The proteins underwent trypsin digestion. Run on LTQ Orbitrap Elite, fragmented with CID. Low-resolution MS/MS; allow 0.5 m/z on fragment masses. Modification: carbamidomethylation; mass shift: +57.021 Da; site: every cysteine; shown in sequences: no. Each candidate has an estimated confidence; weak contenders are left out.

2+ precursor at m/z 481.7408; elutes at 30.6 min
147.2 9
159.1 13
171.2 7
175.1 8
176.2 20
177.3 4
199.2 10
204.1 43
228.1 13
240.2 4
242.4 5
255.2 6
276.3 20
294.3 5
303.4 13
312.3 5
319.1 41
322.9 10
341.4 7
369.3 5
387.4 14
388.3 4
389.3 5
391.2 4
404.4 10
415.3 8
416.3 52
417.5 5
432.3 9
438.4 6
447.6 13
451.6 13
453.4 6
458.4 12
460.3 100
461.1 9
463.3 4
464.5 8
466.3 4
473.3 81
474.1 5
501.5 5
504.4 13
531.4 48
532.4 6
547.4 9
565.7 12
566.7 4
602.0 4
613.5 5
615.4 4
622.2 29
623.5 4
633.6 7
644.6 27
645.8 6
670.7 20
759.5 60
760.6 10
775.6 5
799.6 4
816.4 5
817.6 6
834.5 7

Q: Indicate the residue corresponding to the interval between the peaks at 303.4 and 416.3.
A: The gap equals 112.9 and corresponds to leucine or isoleucine (L/I), which has a residue mass of 113.1.

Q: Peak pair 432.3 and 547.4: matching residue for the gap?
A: Observed difference: 115.1. Matching residue: aspartate (D). Residue mass: 115.0.

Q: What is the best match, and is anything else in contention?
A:
  [Carbamyl]-CDIDIRK (prob. 0.90)

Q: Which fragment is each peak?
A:
y1	147.2
a1	176.2
b1	204.1
y2	303.4
b2	319.1
y5 2+	322.9
y3	416.3
y3 13C	417.5
b3	432.3
y4	531.4
y4 13C	532.4
b4	547.4
y5	644.6
y6	759.5
y6 13C	760.6
b6	816.4